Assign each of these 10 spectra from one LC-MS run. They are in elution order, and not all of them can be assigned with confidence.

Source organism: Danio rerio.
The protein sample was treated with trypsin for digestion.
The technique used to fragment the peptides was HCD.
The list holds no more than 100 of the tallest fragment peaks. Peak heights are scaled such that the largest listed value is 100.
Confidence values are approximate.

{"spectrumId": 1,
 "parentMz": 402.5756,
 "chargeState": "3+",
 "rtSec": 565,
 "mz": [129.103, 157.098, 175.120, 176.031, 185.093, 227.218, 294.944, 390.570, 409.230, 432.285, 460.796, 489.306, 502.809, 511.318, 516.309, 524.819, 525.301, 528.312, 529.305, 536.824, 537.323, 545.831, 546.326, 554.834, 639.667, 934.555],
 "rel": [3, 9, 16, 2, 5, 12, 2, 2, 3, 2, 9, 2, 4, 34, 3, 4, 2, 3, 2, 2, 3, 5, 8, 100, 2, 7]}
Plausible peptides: unknown

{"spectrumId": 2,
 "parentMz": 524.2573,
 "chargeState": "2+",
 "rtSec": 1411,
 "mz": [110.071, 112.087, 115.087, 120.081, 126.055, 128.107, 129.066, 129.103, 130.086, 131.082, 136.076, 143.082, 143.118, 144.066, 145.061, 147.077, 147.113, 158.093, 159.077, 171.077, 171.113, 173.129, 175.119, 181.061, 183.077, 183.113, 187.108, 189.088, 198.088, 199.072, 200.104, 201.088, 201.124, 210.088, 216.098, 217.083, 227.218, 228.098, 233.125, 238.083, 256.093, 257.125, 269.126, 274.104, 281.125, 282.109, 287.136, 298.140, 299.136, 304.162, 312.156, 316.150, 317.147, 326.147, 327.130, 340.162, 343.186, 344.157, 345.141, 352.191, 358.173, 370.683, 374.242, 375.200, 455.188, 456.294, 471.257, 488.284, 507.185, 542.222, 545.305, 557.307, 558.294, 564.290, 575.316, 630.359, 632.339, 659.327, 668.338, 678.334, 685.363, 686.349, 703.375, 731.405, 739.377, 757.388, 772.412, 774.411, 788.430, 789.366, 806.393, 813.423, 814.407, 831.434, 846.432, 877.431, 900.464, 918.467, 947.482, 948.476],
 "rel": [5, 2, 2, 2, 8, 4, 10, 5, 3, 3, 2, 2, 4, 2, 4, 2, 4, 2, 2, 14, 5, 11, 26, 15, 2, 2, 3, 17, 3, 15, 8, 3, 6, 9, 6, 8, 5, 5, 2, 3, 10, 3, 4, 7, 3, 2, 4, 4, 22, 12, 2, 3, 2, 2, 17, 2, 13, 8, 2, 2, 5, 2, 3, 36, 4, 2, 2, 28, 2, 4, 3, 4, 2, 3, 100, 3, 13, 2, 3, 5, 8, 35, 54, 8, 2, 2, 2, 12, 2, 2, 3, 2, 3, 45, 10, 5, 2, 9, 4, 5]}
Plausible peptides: no confident match

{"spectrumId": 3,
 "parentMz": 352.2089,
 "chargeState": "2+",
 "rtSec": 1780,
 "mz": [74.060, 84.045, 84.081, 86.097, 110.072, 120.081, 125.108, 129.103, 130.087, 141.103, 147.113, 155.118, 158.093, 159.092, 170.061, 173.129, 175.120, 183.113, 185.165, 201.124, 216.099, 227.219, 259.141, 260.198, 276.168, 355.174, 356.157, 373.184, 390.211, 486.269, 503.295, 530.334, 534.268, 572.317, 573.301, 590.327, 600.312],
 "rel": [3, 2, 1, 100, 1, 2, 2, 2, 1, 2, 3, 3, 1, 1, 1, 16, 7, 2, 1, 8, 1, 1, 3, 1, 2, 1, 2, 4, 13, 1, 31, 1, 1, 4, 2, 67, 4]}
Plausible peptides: none found

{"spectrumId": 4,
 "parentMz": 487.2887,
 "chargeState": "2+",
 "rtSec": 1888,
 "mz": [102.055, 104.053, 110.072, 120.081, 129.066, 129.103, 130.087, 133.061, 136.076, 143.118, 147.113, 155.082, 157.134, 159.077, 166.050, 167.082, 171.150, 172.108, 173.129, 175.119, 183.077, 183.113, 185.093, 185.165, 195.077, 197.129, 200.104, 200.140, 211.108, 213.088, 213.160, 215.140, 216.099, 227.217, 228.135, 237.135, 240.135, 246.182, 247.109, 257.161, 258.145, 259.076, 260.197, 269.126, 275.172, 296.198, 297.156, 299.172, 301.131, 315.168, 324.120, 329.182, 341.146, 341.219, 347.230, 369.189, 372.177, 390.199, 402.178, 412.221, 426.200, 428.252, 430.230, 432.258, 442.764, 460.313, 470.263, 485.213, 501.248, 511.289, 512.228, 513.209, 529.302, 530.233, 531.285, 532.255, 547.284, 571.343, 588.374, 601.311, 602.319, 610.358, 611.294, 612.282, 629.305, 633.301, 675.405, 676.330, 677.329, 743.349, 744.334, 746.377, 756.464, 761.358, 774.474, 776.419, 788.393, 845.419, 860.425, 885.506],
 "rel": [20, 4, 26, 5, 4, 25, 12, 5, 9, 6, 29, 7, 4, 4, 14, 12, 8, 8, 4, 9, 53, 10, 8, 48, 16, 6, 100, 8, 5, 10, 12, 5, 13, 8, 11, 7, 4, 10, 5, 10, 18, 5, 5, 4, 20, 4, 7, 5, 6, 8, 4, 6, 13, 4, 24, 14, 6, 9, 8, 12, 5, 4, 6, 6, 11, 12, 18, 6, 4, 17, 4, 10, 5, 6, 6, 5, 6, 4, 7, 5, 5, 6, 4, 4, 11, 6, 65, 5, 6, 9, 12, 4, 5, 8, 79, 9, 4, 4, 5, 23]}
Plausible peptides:
1. AQVSQLTVK, probability 0.99
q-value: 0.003
Protein's organism: Danio rerio
Fragment ions:
ion	m/z
y1-H2O	129.103
y1-NH3	130.087
y1	147.113
a2	172.108
b2-NH3	183.077
b2	200.104
y2	246.182
internal QVS-H2O	297.156
b3	299.172
internal QVS	315.168
internal SQL	329.182
y3	347.230
internal VSQL	428.252
internal SQLT	430.230
y8-H2O++	442.764
y4	460.313
y5-NH3	571.343
y5	588.374
y6	675.405
y7-H2O	756.464
y7	774.474
y8-NH3	885.506

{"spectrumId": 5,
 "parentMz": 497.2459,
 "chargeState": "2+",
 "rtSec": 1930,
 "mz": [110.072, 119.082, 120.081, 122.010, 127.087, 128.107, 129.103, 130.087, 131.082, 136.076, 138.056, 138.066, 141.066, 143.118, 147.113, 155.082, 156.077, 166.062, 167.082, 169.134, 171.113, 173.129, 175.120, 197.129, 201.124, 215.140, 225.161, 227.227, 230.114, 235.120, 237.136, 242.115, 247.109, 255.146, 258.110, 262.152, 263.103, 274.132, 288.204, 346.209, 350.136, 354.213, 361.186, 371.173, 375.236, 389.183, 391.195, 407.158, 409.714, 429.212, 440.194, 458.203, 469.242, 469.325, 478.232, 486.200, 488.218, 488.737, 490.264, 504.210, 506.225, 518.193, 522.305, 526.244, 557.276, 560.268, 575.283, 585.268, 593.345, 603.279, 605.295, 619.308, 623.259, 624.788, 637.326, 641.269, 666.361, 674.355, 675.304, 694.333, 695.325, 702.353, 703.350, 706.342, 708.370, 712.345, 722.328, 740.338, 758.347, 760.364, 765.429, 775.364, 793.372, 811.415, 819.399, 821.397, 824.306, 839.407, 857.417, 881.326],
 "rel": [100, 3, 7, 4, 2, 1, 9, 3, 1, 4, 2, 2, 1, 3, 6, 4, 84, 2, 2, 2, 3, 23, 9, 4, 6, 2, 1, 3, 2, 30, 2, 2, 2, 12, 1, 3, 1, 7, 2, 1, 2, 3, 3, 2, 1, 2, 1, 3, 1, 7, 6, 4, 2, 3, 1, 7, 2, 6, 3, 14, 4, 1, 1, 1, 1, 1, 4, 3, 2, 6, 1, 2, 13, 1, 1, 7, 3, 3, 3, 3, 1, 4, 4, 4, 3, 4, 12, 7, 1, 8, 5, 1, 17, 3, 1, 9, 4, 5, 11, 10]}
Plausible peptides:
1. SLSSEVESR, probability 0.90
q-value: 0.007
Protein's organism: Danio rerio
Fragment ions:
ion	m/z
a2	173.129
y1	175.120
b2	201.124
y2	262.152
y3	391.195
p-NH3++	488.737
y4	490.264
y5	619.308
y6	706.342
y7-H2O	775.364
y7	793.372

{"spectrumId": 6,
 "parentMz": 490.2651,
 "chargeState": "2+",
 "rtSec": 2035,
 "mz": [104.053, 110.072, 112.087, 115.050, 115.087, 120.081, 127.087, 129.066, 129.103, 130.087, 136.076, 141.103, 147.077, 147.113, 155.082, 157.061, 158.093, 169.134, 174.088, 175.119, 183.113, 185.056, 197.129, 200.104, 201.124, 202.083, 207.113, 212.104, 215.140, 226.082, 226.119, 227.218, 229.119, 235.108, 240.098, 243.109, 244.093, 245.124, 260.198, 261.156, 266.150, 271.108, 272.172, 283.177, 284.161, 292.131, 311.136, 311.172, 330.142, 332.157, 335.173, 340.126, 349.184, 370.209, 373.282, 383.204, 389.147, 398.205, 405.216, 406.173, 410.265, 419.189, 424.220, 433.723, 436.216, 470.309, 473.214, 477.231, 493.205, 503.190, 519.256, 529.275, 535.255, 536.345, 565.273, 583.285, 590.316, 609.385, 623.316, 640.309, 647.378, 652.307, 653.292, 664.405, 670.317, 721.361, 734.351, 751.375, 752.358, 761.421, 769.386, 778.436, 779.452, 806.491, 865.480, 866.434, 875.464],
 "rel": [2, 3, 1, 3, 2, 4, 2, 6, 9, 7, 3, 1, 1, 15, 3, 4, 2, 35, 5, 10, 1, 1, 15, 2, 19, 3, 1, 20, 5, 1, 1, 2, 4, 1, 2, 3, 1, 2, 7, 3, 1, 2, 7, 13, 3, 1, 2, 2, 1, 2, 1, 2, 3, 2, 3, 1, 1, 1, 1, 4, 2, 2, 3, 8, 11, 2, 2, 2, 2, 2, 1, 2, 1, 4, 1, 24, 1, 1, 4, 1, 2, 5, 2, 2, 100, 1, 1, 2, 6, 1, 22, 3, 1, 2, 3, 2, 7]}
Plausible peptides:
1. NSNQYIIK, probability 0.90
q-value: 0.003
Protein's organism: Danio rerio
Fragment ions:
ion	m/z
y1-H2O	129.103
y1-NH3	130.087
imm Y	136.076
y1	147.113
a2	174.088
b2-NH3	185.056
b2	202.083
y2	260.198
y3	373.282
y4	536.345
y5-NH3	647.378
y5	664.405
y6-NH3	761.421
y7	865.480
Further peaks fit a co-eluting peptide: GGPVSFSSSR, 2+, precursor 490.74. Ions: b2 115.050, y1 175.119, b3 212.104, b4 311.172, y3 349.184, b5 398.205, y4 436.216, y5 583.285, y6 670.317, y7 769.386, y8 866.434

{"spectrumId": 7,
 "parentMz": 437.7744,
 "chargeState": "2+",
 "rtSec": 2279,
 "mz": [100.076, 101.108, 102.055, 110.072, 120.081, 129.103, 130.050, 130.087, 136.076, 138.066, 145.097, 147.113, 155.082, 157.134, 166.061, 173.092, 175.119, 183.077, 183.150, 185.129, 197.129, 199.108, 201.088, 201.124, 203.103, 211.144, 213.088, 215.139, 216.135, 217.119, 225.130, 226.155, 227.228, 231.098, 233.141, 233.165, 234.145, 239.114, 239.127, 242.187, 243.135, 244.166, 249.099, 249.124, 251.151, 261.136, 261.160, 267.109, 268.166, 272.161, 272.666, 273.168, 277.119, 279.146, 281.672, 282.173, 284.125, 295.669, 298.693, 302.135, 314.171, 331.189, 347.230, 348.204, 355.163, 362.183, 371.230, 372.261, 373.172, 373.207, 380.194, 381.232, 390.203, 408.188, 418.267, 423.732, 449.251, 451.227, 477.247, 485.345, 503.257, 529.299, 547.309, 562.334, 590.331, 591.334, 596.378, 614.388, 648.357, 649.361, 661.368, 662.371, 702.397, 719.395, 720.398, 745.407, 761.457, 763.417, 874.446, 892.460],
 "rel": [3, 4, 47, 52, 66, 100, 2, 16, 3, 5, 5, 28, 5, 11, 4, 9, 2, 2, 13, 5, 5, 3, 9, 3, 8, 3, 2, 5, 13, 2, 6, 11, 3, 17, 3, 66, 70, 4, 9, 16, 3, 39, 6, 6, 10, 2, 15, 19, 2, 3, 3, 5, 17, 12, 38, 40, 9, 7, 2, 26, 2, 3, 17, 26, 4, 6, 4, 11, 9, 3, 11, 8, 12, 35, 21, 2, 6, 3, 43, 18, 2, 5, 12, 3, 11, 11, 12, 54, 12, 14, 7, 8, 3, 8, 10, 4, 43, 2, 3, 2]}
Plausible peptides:
1. LFELKPK, probability 0.95
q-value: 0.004
Fragment ions:
ion	m/z
imm K	101.108
imm E	102.055
imm F	120.081
y1-H2O	129.103
y1-NH3	130.087
y1	147.113
y2-H2O	226.155
a2	233.165
y2	244.166
b2	261.160
y5-H2O++	298.693
internal ELK	371.230
y3	372.261
y6++	381.232
b3	390.203
y4	485.345
y5-H2O	596.378
y5	614.388
y6	761.457

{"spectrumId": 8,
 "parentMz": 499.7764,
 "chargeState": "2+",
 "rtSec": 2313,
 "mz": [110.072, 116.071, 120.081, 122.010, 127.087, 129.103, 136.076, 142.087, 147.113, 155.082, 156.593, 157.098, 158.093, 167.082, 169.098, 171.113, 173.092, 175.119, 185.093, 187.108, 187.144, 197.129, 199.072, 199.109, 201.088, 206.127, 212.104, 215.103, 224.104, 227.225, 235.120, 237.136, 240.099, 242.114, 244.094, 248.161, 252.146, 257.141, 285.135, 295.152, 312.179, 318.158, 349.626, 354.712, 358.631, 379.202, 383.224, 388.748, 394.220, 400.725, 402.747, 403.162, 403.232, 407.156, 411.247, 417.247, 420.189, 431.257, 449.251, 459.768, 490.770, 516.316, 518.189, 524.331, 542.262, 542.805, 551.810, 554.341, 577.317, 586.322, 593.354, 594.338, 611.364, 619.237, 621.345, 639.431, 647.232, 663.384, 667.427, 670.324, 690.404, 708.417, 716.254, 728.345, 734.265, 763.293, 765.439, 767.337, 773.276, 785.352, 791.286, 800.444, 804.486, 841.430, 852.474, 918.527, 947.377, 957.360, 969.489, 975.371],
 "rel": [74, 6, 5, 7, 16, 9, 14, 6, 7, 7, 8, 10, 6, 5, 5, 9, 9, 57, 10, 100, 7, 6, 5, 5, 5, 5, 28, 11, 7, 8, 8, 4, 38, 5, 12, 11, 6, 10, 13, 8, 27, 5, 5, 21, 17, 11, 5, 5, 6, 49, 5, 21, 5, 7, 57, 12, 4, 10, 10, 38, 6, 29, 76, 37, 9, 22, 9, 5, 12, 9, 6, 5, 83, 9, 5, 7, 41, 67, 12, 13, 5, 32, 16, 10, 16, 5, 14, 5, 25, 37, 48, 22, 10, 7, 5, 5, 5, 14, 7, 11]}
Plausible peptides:
1. TPHFLVER, probability 0.95
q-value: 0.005
Fragment ions:
ion	m/z
imm H	110.072
imm F	120.081
y1-NH3	158.093
a2	171.113
y1	175.119
b2	199.109
b3-H2O	318.158
y6++	400.725
y3	403.232
y7++	449.251
p-H2O++	490.770
y4	516.316
internal PHFLV	594.338
y5	663.384
y6	800.444

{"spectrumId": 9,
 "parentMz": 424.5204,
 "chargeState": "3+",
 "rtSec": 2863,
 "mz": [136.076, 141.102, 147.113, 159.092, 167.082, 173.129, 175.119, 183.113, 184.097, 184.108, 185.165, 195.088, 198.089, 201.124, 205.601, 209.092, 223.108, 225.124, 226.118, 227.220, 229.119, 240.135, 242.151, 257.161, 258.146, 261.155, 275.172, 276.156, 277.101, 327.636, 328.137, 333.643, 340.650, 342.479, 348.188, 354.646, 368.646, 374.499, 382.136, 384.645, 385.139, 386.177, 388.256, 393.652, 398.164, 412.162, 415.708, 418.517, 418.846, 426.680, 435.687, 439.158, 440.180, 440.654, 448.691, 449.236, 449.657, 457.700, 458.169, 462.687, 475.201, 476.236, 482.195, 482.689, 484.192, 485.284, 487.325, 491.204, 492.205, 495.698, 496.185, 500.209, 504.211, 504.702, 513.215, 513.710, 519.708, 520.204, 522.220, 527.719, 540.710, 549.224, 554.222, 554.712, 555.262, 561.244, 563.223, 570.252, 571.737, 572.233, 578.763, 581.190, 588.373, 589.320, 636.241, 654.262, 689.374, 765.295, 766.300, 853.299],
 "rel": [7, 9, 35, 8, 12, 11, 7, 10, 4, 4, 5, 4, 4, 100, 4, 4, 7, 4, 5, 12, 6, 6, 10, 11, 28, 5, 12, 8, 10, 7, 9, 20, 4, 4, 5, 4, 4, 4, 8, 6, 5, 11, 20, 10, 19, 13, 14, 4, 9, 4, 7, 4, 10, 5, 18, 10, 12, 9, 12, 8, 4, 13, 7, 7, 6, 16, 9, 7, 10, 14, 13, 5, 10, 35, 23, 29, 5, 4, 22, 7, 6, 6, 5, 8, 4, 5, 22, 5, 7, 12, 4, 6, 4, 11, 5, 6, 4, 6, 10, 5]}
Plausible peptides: no reliable match

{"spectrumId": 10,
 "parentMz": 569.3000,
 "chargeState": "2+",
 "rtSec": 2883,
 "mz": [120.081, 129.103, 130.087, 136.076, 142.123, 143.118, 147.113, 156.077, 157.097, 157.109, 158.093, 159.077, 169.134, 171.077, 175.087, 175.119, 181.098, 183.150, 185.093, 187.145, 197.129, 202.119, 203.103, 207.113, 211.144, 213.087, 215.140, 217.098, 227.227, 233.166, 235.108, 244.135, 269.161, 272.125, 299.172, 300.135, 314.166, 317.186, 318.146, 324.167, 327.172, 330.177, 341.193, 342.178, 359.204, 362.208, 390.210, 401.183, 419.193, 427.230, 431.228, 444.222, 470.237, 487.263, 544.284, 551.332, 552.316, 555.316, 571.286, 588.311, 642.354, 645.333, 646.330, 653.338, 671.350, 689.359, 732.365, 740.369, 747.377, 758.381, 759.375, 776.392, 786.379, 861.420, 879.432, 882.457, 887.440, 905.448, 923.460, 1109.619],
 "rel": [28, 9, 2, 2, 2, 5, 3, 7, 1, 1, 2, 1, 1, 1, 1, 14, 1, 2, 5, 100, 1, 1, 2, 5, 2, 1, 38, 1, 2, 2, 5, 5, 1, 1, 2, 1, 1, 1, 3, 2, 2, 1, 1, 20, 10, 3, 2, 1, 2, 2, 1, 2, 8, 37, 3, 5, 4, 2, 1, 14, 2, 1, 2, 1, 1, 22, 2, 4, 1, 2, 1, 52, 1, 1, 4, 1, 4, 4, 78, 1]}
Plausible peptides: no reliable match